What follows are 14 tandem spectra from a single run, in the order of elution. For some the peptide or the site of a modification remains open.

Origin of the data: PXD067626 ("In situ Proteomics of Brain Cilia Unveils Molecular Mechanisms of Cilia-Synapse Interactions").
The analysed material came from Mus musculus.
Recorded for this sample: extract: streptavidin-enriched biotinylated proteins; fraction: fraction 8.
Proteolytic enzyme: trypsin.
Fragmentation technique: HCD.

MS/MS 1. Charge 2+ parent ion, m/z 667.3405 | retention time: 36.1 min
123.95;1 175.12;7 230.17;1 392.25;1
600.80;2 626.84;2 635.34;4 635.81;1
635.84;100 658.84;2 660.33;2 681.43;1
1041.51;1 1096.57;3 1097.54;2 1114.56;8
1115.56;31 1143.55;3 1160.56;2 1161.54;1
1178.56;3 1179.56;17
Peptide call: (tmtpro)-SLM(ox)FGTSDR
ID confidence: tentative
Fragment assignments: {"y1 +R": 175.12, "b1 +(tmtpro)-S": 392.25, "p-CH4SO++": 635.34, "p-NH3++": 658.84}

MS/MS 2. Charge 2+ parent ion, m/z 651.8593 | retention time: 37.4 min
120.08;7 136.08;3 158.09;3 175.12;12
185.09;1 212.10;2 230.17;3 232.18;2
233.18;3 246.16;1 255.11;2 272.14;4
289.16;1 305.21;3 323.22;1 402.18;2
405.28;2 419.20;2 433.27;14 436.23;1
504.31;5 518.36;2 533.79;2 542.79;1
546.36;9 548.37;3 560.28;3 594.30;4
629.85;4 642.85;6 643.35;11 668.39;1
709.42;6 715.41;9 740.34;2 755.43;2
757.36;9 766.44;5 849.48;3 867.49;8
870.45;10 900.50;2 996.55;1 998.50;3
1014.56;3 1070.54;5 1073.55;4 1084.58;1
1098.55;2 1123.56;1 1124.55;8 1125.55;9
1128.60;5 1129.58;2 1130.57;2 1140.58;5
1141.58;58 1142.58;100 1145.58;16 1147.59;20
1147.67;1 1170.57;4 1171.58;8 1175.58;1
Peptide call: (tmtpro)-QIYGTFNR
ID confidence: confident
Formula: C53[13C]7H92N14[15N]2O16
Precursor error: -0.9 ppm
Source protein: Cytoplasmic dynein 1 heavy chain 1 (Dync1h1, Q9JHU4)
Protein positions: 2744-2751
Cleavage: one end was not made by the enzyme
Fragment assignments: {"y1 +R": 175.12, "y2 +N": 289.16, "y3 +F": 436.23, "y5 +GT": 594.30, "y6 +Y": 757.36, "y7 +I": 870.45, "b1 +(tmtpro)-Q": 433.27, "b2 +I": 546.36, "b3 +Y": 709.42, "b4 +G": 766.44, "b5 +T": 867.49, "b6 +F": 1014.56, "b7 +N": 1128.60, "y1-NH3": 158.09, "y2-NH3": 272.14, "y3-NH3": 419.20, "y6-NH3": 740.34, "b5-H2O": 849.48, "b6-H2O": 996.55, "a1": 405.28, "a2": 518.36, "p-H2O++": 642.85, "p-NH3++": 643.35, "immonium F": 120.08, "immonium Y": 136.08, "cleaved tag": 305.21}

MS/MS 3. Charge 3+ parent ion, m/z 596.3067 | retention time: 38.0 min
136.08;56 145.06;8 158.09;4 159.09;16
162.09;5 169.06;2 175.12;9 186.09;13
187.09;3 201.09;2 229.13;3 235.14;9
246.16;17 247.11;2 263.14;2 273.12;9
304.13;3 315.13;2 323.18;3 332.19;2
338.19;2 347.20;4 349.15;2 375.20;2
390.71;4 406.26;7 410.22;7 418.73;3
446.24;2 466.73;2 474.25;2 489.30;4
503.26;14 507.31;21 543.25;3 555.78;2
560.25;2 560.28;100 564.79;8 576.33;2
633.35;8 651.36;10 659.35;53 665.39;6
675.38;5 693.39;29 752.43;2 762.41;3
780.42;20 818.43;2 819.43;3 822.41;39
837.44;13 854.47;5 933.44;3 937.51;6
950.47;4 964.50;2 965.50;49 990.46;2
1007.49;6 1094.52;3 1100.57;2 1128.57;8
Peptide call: (tmtpro)-TTWSGQYVGGAEAR
ID confidence: confident
Formula: C72[13C]7H120N20[15N]2O25
Precursor error: +0.7 ppm
Source protein: Streptavidin (P22629)
Protein positions: 114-127
Cleavage: one end was not made by the enzyme
Fragment assignments: {"y1 +R": 175.12, "y2 +A": 246.16, "y3 +E": 375.20, "y4 +A": 446.24, "y5 +G": 503.26, "y6 +G": 560.28, "y7 +V": 659.35, "y8 +Y": 822.41, "y9 +Q": 950.47, "y10 +G": 1007.49, "y11 +S": 1094.52, "b1 +(tmtpro)-T": 406.26, "b2 +T": 507.31, "b3 +W": 693.39, "b4 +S": 780.42, "b5 +G": 837.44, "b6 +Q": 965.50, "b7 +Y": 1128.57, "y1-NH3": 158.09, "y2-NH3": 229.13, "y6-NH3": 543.25, "y9-NH3": 933.44, "y9-H2O++": 466.73, "y10-NH3": 990.46, "b2-H2O": 489.30, "b3-H2O": 675.38, "b4-H2O": 762.41, "b5-H2O": 819.43, "a3": 665.39, "a4": 752.43, "a6": 937.51, "a7": 1100.57, "int(SG)": 145.06, "int(GQ)": 186.09, "int(AE)": 201.09, "int(YV-CO)": 235.14, "int(YV)": 263.14, "int(SGQ)": 273.12, "int(GGAE)": 315.13, "int(GQY)": 349.15, "immonium Y": 136.08, "immonium W": 159.09}

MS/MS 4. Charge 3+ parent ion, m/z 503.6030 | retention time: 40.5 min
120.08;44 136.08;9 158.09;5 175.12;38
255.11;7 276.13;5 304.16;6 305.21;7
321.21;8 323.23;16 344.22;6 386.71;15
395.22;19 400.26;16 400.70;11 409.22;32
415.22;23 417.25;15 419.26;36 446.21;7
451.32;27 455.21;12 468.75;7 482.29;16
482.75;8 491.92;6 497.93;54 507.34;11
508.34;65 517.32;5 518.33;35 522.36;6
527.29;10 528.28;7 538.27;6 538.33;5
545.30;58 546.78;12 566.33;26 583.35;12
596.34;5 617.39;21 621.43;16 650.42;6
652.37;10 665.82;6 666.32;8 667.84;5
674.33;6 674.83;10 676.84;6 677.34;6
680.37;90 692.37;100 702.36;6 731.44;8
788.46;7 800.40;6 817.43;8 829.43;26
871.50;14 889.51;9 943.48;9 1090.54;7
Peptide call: (tmtpro)-NFNHFQIER
ID confidence: confident
Formula: C62[13C]7H102N18[15N]2O18
Precursor error: +1.0 ppm
Cleavage: one end was not made by the enzyme
Fragment assignments: {"y1 +R": 175.12, "y2 +E": 304.16, "y3 +I": 417.25, "y4 +Q": 545.30, "y5 +F": 692.37, "y6 +H": 829.43, "y6++": 415.22, "y7 +N": 943.48, "y8 +F": 1090.54, "b1 +(tmtpro)-N": 419.26, "b2 +F": 566.33, "b3 +N": 680.37, "b4 +H": 817.43, "b4++": 409.22, "b5++ +F": 482.75, "b6++ +Q": 546.78, "y1-NH3": 158.09, "y4-H2O": 527.29, "y4-NH3": 528.28, "b4-NH3": 800.40, "b4-NH3++": 400.70, "b6-NH3++": 538.27, "a2": 538.33, "a3": 652.37, "p-NH3+++": 497.93, "int(FQ)": 276.13, "immonium F": 120.08, "cleaved tag": 305.21}

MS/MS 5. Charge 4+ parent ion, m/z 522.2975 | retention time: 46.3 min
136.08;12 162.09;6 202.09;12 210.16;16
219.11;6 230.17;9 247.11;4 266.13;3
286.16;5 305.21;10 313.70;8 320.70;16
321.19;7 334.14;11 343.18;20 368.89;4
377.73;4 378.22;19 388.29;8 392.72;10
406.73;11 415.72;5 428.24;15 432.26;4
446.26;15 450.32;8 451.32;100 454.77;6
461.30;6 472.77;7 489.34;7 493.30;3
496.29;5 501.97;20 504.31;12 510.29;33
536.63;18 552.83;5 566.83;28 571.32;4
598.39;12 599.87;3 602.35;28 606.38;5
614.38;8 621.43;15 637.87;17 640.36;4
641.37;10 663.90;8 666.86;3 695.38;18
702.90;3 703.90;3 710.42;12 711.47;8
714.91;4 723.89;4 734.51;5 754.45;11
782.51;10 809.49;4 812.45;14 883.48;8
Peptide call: (tmtpro)-AQHLHQLAADT(-h2o)YK(tmtpro)
ID confidence: fairly confident
Runners-up: (tmtpro)-AQHLHQLAAD(-h2o)TYK(tmtpro) (doubtful)
Formula: C82[13C]14H150N22[15N]4O25
Precursor error: -0.4 ppm
Fragment assignments (top candidate): {"y1 +K(tmtpro)": 451.32, "y2 +Y": 614.38, "y4 +DT(-h2o)": 812.45, "y4++": 406.73, "y5 +A": 883.48, "y9++": 666.86, "b2 +(tmtpro)-AQ": 504.31, "b3 +H": 641.37, "b3++": 321.19, "b4 +L": 754.45, "b4++": 377.73, "b5++ +H": 446.26, "b6++ +Q": 510.29, "b7++ +L": 566.83, "b7+++": 378.22, "b8++ +A": 602.35, "b9++ +A": 637.87, "b10++ +D": 695.38, "int(T(-h2o)Y-CO)": 219.11, "int(T(-h2o)Y)": 247.11, "int(QH)": 266.13, "immonium Y": 136.08, "cleaved tag": 305.21}

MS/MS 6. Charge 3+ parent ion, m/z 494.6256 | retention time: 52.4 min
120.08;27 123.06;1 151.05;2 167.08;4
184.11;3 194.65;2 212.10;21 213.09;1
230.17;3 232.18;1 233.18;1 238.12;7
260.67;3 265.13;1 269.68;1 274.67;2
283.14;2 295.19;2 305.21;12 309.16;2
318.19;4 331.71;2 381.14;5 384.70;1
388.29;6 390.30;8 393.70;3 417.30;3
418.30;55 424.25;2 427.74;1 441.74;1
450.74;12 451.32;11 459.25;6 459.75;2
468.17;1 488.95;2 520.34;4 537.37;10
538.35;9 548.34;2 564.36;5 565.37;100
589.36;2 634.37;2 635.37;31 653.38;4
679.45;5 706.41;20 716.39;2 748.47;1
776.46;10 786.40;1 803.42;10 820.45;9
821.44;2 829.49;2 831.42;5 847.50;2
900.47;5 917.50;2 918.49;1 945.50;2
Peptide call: (tmtpro)-LFPNAD(-h2o)SK(tmtpro)
ID confidence: fairly confident
Formula: C56[13C]14H110N12[15N]4O18
Precursor error: +1.0 ppm
Source protein: Mitogen-activated protein kinase 1 (Mapk1, P63085)
Protein positions: 276-283
Fragment assignments: {"y1 +K(tmtpro)": 451.32, "y2 +S": 538.35, "y2++": 269.68, "y3 +D(-h2o)": 635.37, "y3++": 318.19, "y4 +A": 706.41, "y5 +N": 820.45, "y6 +P": 917.50, "y6++": 459.25, "b1 +(tmtpro)-L": 418.30, "b2 +F": 565.37, "b4 +PN": 776.46, "b5 +A": 847.50, "y2-H2O": 520.34, "y2-H2O++": 260.67, "y5-NH3": 803.42, "y6-NH3": 900.47, "y6-NH3++": 450.74, "b5-H2O": 829.49, "a1": 390.30, "a2": 537.37, "a4": 748.47, "p-NH3+++": 488.95, "int(PN-CO)": 184.11, "int(PN)": 212.10, "int(PNA)": 283.14, "immonium F": 120.08, "cleaved tag": 305.21}

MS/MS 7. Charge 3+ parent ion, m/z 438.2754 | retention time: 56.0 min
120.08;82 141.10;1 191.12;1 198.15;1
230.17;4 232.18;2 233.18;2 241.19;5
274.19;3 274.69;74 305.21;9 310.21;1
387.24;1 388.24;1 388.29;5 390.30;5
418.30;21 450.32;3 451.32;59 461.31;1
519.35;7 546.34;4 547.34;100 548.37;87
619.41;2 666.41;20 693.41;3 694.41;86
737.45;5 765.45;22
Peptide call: (tmtpro)-LSTSAPK(tmtpro) with an M+1 precursor
ID confidence: fairly confident
Formula: C46[13C]14H104N10[15N]4O17
Source protein: Calcium-independent phospholipase A2-gamma (Pnpla8, Q8K1N1)
Protein positions: 84-90
Fragment assignments: {"y1 +K(tmtpro)": 451.32, "y2 +P": 548.37, "y2++": 274.69, "y3 +A": 619.41, "y3++": 310.21, "b1 +(tmtpro)-L": 418.30, "b4 +STS": 693.41, "a1": 390.30, "cleaved tag": 305.21, "b4 M+1": 694.41}

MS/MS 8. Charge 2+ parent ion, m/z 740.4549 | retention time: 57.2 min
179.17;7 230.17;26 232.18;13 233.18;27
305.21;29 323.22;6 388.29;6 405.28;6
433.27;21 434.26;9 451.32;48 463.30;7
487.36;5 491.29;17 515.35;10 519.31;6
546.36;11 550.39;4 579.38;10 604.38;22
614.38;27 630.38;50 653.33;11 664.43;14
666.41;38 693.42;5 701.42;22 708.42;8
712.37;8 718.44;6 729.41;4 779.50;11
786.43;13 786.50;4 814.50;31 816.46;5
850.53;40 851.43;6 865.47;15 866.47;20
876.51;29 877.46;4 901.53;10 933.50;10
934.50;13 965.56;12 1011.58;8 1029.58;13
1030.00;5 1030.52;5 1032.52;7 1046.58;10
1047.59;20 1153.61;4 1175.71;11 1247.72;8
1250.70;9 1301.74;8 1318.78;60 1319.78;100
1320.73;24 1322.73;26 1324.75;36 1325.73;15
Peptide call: (tmtpro)-PLDAISQK(tmtpro)
ID confidence: confident
Formula: C54[13C]14H116N12[15N]4O19
Precursor error: -0.1 ppm
Source protein: Brefeldin A-inhibited guanine nucleotide-exchange protein 1 (Arfgef1, G3X9K3)
Protein positions: 1558-1565
Fragment assignments: {"y1 +K(tmtpro)": 451.32, "y2 +Q": 579.38, "y3 +S": 666.41, "y4 +I": 779.50, "y5 +A": 850.53, "y6 +D": 965.56, "b2 +(tmtpro)-PL": 515.35, "b3 +D": 630.38, "b4 +A": 701.42, "b5 +I": 814.50, "b6 +S": 901.53, "b7 +Q": 1029.58, "b7-H2O": 1011.58, "a2": 487.36, "cleaved tag": 305.21}

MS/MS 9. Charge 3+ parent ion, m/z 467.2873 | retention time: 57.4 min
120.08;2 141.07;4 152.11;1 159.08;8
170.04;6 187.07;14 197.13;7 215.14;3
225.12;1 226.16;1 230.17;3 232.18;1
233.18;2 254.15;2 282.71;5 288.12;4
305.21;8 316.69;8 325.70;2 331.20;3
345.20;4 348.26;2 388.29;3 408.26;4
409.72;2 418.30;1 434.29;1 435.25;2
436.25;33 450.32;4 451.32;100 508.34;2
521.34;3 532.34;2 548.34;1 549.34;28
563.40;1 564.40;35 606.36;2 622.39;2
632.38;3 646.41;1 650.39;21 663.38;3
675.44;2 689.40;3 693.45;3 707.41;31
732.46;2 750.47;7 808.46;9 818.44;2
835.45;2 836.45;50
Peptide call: (tmtpro)-MLTGELK(tmtpro)
ID confidence: confident
Formula: C50[13C]14H112N10[15N]4O17S
Precursor error: -0.1 ppm
Source protein: Tryptophan--tRNA ligase, cytoplasmic (Wars1, P32921)
Protein positions: 429-435
Cleavage: one end was not made by the enzyme
Fragment assignments: {"y1 +K(tmtpro)": 451.32, "y1++": 226.16, "y2 +L": 564.40, "y2++": 282.71, "y3 +E": 693.45, "y4 +G": 750.47, "b1 +(tmtpro)-M": 436.25, "b2 +L": 549.34, "b3 +T": 650.39, "b4 +G": 707.41, "b5 +E": 836.45, "y1-NH3": 434.29, "y3-H2O": 675.44, "y4-H2O": 732.46, "b3-H2O": 632.38, "b4-H2O": 689.40, "b5-H2O": 818.44, "a1": 408.26, "a2": 521.34, "a3": 622.39, "a5": 808.46, "int(TG-H2O)": 141.07, "int(TG)": 159.08, "int(GE)": 187.07, "int(LT-H2O)": 197.13, "int(LT)": 215.14, "int(TGE)": 288.12, "cleaved tag": 305.21}

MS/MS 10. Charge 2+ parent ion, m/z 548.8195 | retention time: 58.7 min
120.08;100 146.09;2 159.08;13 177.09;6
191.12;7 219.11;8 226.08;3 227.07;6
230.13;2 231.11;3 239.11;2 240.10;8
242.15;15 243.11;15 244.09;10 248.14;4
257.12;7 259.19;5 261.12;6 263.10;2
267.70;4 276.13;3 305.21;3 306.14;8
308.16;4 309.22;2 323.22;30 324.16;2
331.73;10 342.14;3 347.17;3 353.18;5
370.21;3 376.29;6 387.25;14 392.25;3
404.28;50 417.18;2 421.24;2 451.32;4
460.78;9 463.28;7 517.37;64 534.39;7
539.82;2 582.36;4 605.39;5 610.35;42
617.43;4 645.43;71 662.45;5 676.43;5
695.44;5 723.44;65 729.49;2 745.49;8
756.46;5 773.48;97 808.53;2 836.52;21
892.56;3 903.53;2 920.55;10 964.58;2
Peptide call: (tmtpro)-SAFLLQN
ID confidence: fairly confident
Formula: C44[13C]7H82N10[15N]2O14
Precursor error: -0.4 ppm
Source protein: Hsp70-binding protein 1 (Hspbp1, Q99P31)
Protein positions: 248-254
Cleavage: one end was not made by the enzyme
Fragment assignments: {"y2 +QN": 261.12, "b1 +(tmtpro)-S": 392.25, "b2 +A": 463.28, "b3 +F": 610.35, "b4 +L": 723.44, "b5 +L": 836.52, "b6 +Q": 964.58, "y2-H2O": 243.11, "y2-NH3": 244.09, "a3": 582.36, "a4": 695.44, "a5": 808.53, "p-H2O++": 539.82, "immonium F": 120.08, "cleaved tag": 305.21}

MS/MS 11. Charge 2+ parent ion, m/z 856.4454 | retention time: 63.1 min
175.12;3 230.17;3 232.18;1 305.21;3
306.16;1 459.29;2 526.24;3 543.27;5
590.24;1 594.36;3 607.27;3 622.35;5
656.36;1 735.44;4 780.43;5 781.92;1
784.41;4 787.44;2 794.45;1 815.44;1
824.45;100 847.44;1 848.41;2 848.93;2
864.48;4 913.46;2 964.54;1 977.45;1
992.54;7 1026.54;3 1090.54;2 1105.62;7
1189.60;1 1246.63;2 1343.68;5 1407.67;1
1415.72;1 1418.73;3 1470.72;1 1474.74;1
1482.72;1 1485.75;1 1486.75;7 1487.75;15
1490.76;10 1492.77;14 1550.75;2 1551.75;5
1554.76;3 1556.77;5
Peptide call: (tmtpro)-PGYLEQLPGM(ox)MR
ID confidence: leaning
Runners-up: (tmtpro)-PGYLEQLP(ox)GMMR (doubtful)
Source protein: Glutathione S-transferase Mu 7 (Gstm7, Q80W21)
Protein positions: 125-136
Fragment assignments (top candidate): {"y1 +R": 175.12, "y2 +M": 306.16, "y5 +PGM(ox)": 607.27, "y7 +QL": 848.41, "y8 +E": 977.45, "y9 +L": 1090.54, "b2 +(tmtpro)-PG": 459.29, "b3 +Y": 622.35, "b4 +L": 735.44, "b5 +E": 864.48, "b6 +Q": 992.54, "b7 +L": 1105.62, "y5-CH4SO": 543.27, "y5-NH3": 590.24, "y6-CH4SO": 656.36, "y7-CH4SO": 784.41, "y8-CH4SO": 913.46, "y9-CH4SO": 1026.54, "y10-CH4SO": 1189.60, "y11-CH4SO": 1246.63, "a3": 594.36, "a6": 964.54, "p-CH4SO++": 824.45, "p-H2O++": 847.44, "cleaved tag": 305.21}

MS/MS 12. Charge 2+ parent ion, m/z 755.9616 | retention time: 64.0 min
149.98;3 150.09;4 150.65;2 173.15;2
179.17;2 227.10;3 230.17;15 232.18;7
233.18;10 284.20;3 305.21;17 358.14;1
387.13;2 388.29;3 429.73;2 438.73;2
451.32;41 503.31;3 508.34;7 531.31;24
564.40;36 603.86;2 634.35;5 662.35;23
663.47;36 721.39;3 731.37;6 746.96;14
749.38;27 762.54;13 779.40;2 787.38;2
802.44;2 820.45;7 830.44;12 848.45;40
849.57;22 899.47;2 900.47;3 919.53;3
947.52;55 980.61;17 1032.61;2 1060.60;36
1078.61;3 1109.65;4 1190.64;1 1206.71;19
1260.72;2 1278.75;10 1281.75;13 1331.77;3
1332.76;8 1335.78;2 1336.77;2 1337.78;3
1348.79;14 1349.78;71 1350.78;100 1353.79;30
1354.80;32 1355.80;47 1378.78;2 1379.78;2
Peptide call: (tmtpro)-PEMSVVLK(tmtpro)
ID confidence: confident
Formula: C56[13C]14H121N11[15N]4O18S
Precursor error: +0.0 ppm
Source protein: Puromycin-sensitive aminopeptidase (Npepps, Q11011)
Protein positions: 565-572
Fragment assignments: {"y1 +K(tmtpro)": 451.32, "y2 +L": 564.40, "y3 +V": 663.47, "y4 +V": 762.54, "y5 +S": 849.57, "y6 +M": 980.61, "y7 +E": 1109.65, "b2 +(tmtpro)-PE": 531.31, "b3 +M": 662.35, "b4 +S": 749.38, "b5 +V": 848.45, "b6 +V": 947.52, "b7 +L": 1060.60, "b4-H2O": 731.37, "b5-H2O": 830.44, "a2": 503.31, "a3": 634.35, "a4": 721.39, "a5": 820.45, "a6": 919.53, "a7": 1032.61, "p-H2O++": 746.96, "cleaved tag": 305.21}

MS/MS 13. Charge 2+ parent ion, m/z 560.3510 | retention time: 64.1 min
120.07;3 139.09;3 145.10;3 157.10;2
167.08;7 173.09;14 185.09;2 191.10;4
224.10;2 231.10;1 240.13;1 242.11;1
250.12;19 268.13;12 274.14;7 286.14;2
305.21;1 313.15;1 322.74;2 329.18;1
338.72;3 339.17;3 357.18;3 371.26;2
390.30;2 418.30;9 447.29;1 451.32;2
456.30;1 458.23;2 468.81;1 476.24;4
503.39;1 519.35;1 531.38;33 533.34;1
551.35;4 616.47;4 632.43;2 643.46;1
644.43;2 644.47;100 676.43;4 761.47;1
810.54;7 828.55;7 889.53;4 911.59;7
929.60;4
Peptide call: (tmtpro)-LLLPSTAT
ID confidence: confident
Formula: C45[13C]7H91N9[15N]2O15
Precursor error: +0.3 ppm
Source protein: Receptor-type tyrosine-protein phosphatase zeta (Ptprz1, B9EKR1)
Protein positions: 1400-1407
Cleavage: one end was not made by the enzyme
Fragment assignments: {"y1 +T": 120.07, "y2 +A": 191.10, "y5 +PST": 476.24, "b1 +(tmtpro)-L": 418.30, "b2 +L": 531.38, "b3 +L": 644.47, "b5 +PS": 828.55, "b6 +T": 929.60, "y2-H2O": 173.09, "y3-H2O": 274.14, "y5-H2O": 458.23, "b5-H2O": 810.54, "b6-H2O": 911.59, "a1": 390.30, "a2": 503.39, "a3": 616.47, "p-H2O++": 551.35, "int(PS-CO)": 157.10, "int(PS-H2O)": 167.08, "int(PS)": 185.09, "int(PST-H2O)": 268.13, "int(PST)": 286.14, "int(PSTA)": 357.18, "cleaved tag": 305.21}

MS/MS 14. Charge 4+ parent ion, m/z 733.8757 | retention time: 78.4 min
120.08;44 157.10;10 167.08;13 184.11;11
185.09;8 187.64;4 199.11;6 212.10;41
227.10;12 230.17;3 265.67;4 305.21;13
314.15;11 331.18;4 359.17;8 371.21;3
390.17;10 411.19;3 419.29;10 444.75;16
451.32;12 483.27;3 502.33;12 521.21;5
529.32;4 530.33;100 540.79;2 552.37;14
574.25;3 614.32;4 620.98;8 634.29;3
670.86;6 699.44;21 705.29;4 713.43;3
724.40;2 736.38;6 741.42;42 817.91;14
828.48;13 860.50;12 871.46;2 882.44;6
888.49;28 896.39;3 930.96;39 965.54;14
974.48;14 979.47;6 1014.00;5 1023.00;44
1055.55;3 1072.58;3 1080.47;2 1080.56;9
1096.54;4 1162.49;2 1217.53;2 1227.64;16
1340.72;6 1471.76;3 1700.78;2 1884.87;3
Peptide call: (tmtpro)-PQPNFPSPEYMIFDHEFTK(tmtpro)
ID confidence: confident
Formula: C125[13C]14H200N26[15N]4O37S
Precursor error: -0.9 ppm
Source protein: General vesicular transport factor p115 (Uso1, Q9Z1Z0)
Protein positions: 597-615
Fragment assignments: {"y1 +K(tmtpro)": 451.32, "y2 +T": 552.37, "y3 +F": 699.44, "y4 +E": 828.48, "y5 +H": 965.54, "y5++": 483.27, "y6 +D": 1080.56, "y6++": 540.79, "y7 +F": 1227.64, "y7++": 614.32, "y8 +I": 1340.72, "y8++": 670.86, "y9 +M": 1471.76, "y9++": 736.38, "y10++ +Y": 817.91, "y11++ +E": 882.44, "y12++ +P": 930.96, "y12+++": 620.98, "y13++ +S": 974.48, "y14++ +P": 1023.00, "y15++ +F": 1096.54, "b2 +(tmtpro)-PQ": 530.33, "b4 +PN": 741.42, "b5 +F": 888.49, "b7 +PS": 1072.58, "y14-H2O++": 1014.00, "b4-NH3": 724.40, "b5-NH3": 871.46, "b7-NH3": 1055.55, "a2": 502.33, "a4": 713.43, "a5": 860.50, "int(PS-CO)": 157.10, "int(PS-H2O)": 167.08, "int(PN-CO)": 184.11, "int(PS)": 185.09, "int(PE-CO)": 199.11, "int(PN)": 212.10, "int(PE)": 227.10, "int(PNF)": 359.17, "int(PEY)": 390.17, "int(PSPE)": 411.19, "int(PEYM)": 521.21, "int(PSPEY)": 574.25, "int(PEYMI)": 634.29, "int(PSPEYM)": 705.29, "immonium F": 120.08, "cleaved tag": 305.21}